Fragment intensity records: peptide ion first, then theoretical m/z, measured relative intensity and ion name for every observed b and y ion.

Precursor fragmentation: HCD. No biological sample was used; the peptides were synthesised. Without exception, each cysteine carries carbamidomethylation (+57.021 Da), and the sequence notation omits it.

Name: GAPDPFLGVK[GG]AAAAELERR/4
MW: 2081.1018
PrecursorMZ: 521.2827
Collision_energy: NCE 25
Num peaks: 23
129.066 12 b2
166.114 3 y2(2+)
287.177 1 y4(2+)
331.220 1 y2
410.230 13 y10(3+)
422.735 3 y7(2+)
443.253 6 y11(3+)
458.254 8 y8(2+)
460.263 2 y3
462.260 12 y12(3+)
493.773 27 y9(2+)
499.955 3 y13(3+)
548.978 3 y14(3+)
581.328 100 y15(3+)
614.841 20 y10(2+)
619.671 13 y16(3+)
652.022 71 y17(3+)
664.376 3 y11(2+)
692.886 22 y12(2+)
749.428 9 y13(2+)
822.963 3 y14(2+)
871.489 22 y15(2+)
929.003 3 y16(2+)

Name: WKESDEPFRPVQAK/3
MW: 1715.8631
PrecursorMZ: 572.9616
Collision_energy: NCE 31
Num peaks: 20
147.113 9 y1
218.150 8 y2
315.182 6 b2
346.208 2 y3
444.224 6 b3
471.780 16 y8(2+)
536.301 22 y9(2+)
542.330 5 y5
593.814 4 y10(2+)
637.330 24 y11(2+)
646.283 3 b5
686.338 2 b11(2+)
698.431 2 y6
701.852 100 y12(2+)
750.367 2 b12(2+)
765.899 29 y13(2+)
785.886 3 b13(2+)
942.552 8 y8
1071.595 2 y9
1273.654 1 y11

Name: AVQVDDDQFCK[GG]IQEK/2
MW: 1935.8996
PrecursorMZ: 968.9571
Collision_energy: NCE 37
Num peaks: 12
147.113 14 y1
171.113 57 b2
276.155 23 y2
299.171 100 b3
404.214 25 y3
517.298 34 y4
759.436 30 y5
919.467 42 y6
1066.535 26 y7
1194.594 12 y8
1424.647 10 y10
1539.674 19 y11

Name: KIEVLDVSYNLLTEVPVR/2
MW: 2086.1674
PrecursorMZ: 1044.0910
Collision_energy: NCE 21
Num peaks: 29
175.119 13 y1
242.186 4 b2
371.240 100 y3
470.309 65 y4
583.381 33 b5
599.351 15 y5
698.408 42 b6
700.399 33 y6
797.477 57 b7
809.446 4 y14(2+)
813.483 18 y7
858.975 3 b15(2+)
884.509 18 b8
923.501 4 y16(2+)
926.567 9 y8
1040.610 22 y9
1047.572 14 b9
1161.615 5 b10
1203.673 21 y10
1274.699 14 b11
1290.705 50 y11
1387.783 14 b12
1389.774 34 y12
1488.831 4 b13
1504.801 28 y13
1617.885 37 y14
1716.953 33 y15
1845.996 8 y16
1913.063 4 b17

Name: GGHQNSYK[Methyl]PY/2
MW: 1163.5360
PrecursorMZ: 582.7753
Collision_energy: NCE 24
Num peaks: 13
252.109 15 b3
279.134 40 y2
380.168 12 b4
421.245 5 y3
443.712 3 b8(2+)
492.238 5 b9(2+)
525.754 55 y8(2+)
554.265 100 y9(2+)
671.340 6 y5
744.306 5 b7
785.383 19 y6
886.417 21 b8
913.441 25 y7

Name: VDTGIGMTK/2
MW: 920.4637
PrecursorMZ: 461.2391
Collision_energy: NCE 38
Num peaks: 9
147.113 65 y1
215.103 50 b2
248.160 85 y2
379.201 25 y3
436.222 100 y4
549.307 24 y5
606.328 44 y6
707.376 43 y7
822.403 26 y8

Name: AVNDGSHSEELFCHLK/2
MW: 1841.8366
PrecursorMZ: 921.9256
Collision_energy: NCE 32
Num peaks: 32
147.113 13 y1
171.113 27 b2
260.197 28 y2
285.156 14 b3
397.256 54 y3
557.286 57 y4
570.252 8 b11(2+)
650.311 48 y10(2+)
681.295 26 b7
693.827 7 y11(2+)
704.355 47 y5
722.338 69 y12(2+)
768.327 16 b8
779.851 16 y13(2+)
792.331 48 b14(2+)
817.439 29 y6
836.873 70 y14(2+)
848.873 16 b15(2+)
886.407 15 y15(2+)
897.370 23 b9
946.482 24 y7
1026.412 52 b10
1075.524 30 y8
1139.496 54 b11
1162.556 100 y9
1286.565 51 b12
1299.615 52 y10
1386.647 25 y11
1443.669 27 y12
1446.595 64 b13
1558.695 18 y13
1672.738 15 y14

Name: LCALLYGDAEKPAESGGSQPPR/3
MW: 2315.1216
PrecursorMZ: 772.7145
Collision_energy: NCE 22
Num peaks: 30
175.119 4 y1
274.122 21 b2
345.159 29 b3
369.224 9 y3
458.243 25 b4
541.765 16 y11(2+)
571.327 23 b5
605.812 9 y12(2+)
666.337 2 b12(2+)
670.334 6 y13(2+)
698.358 9 y7
705.852 9 y14(2+)
734.391 17 b6
763.366 37 y15(2+)
766.377 24 b14(2+)
785.390 8 y8
791.412 4 b7
791.876 66 y16(2+)
809.893 7 b15(2+)
873.408 100 y17(2+)
906.439 19 b8
914.433 5 y9
929.950 45 y18(2+)
974.459 3 b19(2+)
986.492 28 y19(2+)
1022.011 46 y20(2+)
1082.522 12 y11
1102.026 3 y21(2+)
1106.519 3 b10
1234.614 3 b11

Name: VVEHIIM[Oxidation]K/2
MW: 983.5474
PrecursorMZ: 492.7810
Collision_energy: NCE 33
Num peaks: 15
147.113 100 y1
199.144 97 b2
294.148 66 y2
328.187 7 b3
329.191 65 y5(2+)
393.713 33 y6(2+)
407.232 76 y3
443.247 64 y7(2+)
465.246 57 b4
520.316 43 y4
578.330 49 b5
657.375 74 y5
691.414 32 b6
786.418 86 y6
885.486 22 y7

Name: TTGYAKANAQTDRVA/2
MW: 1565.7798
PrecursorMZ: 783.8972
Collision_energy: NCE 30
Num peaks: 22
203.103 19 b2
260.124 12 b3
345.224 38 y3
423.187 19 b4
494.225 12 b5
537.289 19 y10(2+)
561.299 12 y5
572.807 19 y11(2+)
654.339 12 y12(2+)
682.849 50 y13(2+)
689.358 19 y6
689.839 12 b13(2+)
693.357 25 b7
733.373 19 y14(2+)
739.373 12 b14(2+)
760.395 19 y7
874.438 50 y8
945.475 100 y9
1073.570 56 y10
1144.607 44 y11
1222.570 6 b12
1364.692 12 y13